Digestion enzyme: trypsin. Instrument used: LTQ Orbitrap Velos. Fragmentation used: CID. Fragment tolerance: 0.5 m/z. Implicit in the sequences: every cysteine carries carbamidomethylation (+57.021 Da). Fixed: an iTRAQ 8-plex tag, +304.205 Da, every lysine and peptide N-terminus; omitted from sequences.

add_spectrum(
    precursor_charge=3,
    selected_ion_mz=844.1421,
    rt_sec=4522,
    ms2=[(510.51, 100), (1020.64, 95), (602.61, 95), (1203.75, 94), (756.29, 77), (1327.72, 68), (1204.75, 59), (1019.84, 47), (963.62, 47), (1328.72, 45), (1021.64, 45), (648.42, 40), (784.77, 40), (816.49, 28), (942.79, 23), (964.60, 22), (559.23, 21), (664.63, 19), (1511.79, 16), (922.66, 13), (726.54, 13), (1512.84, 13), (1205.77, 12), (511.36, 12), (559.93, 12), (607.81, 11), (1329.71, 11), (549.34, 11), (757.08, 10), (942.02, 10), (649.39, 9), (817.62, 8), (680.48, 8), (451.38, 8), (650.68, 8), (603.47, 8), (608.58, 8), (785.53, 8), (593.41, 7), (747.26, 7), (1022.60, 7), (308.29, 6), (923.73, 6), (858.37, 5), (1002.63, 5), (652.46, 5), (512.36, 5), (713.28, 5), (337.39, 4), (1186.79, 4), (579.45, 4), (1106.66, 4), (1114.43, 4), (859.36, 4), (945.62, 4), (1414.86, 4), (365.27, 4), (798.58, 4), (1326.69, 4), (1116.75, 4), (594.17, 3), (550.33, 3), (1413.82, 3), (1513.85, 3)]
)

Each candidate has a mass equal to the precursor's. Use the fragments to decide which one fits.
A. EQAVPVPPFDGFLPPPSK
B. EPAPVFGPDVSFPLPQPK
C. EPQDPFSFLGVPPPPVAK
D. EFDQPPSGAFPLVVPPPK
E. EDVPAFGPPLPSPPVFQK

The answer is E.

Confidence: 99%
Fragment matches: 451.38 y1, 579.45 y2, 726.54 y3, 922.66 y5, 1019.84 y6, 510.51 y6^2+, 1106.66 y7, 1203.75 y8, 602.61 y8^2+, 1413.82 y10, 784.77 y12^2+, 858.37 y13^2+, 942.02 y15^2+, 549.34 b2, 648.42 b3, 816.49 b5, 963.62 b6, 1020.64 b7, 607.81 b9^2+, 1327.72 b10, 664.63 b10^2+, 1511.79 b12, 1186.79 y8-NH3, 798.58 b5-H2O, 945.62 b6-H2O, 756.29 y11^2+ or b12^2+, 550.33 b2 13C, 649.39 b3 13C, 817.62 b5 13C, 923.73 y5 13C, 964.60 b6 13C, 1021.64 b7 13C, 1204.75 y8 13C, 1328.72 b10 13C, 1512.84 b12 13C